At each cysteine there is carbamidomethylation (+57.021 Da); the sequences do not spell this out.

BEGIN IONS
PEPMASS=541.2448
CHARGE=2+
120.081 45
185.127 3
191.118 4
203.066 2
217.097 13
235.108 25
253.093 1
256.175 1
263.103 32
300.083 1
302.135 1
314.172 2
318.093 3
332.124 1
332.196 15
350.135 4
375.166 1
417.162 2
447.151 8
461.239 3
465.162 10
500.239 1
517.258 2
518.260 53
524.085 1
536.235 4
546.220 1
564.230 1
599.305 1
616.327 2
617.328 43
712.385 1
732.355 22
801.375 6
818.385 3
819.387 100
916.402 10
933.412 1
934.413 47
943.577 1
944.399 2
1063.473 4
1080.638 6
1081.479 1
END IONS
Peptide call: FDSDVGEFR[Label:13C(6)15N(4)] - 99%
PTMs: a heavy SILAC label on R9 | Chemical formula: C41[13C]6H66N8[15N]4O17 | Monoisotopic mass: 1080.4752 Da | Precursor error: -0.1 ppm | Explained intensity: 90% | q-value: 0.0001 | Order not fixed by the main ion series: none
Assigned peaks: 120.081 immonium F | 185.127 y1 | 203.066 DS internal | 235.108 a2 | 263.103 b2 | 300.083 DSD-H2O internal | 302.135 SDV internal | 318.093 DSD internal | 332.124 b3-H2O | 332.196 y2 | 350.135 b3 | 417.162 DSDV internal | 447.151 b4-H2O | 461.239 y3 | 465.162 b4 | 518.260 y4 | 536.235 a5 | 546.220 b5-H2O | 564.230 b5 | 617.328 y5 | 732.355 y6 | 801.375 y7-H2O | 819.387 y7 | 916.402 y8-H2O | 934.413 y8 | 1081.479 parent

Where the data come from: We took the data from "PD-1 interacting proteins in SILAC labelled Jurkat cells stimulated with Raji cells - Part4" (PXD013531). organism=Homo sapiens. Sample details: strain: Jurkat T cells with heavy-labelled Raji B cells; material: PD-1-OST affinity-purified complexes from cell lysate; extract: Strep-Tactin affinity purification. enzyme=trypsin. The data come from Orbitrap Fusion Lumos. Charge deconvolution was applied to those fragments whose charge was readable.